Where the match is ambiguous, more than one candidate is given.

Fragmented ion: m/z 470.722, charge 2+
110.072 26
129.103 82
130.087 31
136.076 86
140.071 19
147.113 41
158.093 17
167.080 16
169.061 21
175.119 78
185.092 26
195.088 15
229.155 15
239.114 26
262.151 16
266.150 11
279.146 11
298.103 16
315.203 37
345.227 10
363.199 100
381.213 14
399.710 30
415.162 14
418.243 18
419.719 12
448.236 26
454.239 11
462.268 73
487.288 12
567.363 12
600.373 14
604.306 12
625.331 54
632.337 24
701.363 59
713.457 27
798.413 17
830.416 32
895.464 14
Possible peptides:
1. EGEYVTSR (99%)
Chemical formula: C39H61N11O16; Calculated monoisotopic mass: 939.4298 Da; Measured neutral mass: 939.429 Da; Order not fixed by the main ion series: E1-E3
Ions assigned:
* 175.119 = y1
* 262.151 = y2
* 363.199 = y3
* 462.268 = y4
* 625.331 = y5
* 158.093 = y1-NH3
* 169.061 = b2-H2O
* 298.103 = b3-H2O
* 136.076 = imm. Y
Likely interfering peptide: ETPSVPPPADDRK (3+, m/z 470.24): y1 147.113, y3 418.243, y5 604.306, y6 701.363, y7 798.413, y8 895.464

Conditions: The sample under study is from Moorella thermoacetica ATCC 39073. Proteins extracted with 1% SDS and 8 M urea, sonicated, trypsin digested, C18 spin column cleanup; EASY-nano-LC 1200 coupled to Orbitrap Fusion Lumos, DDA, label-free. Conditions of this sample: strain: ATCC 39073. Cleaved with trypsin. The instrument in this experiment was Orbitrap Fusion Lumos; ions were fragmented by HCD.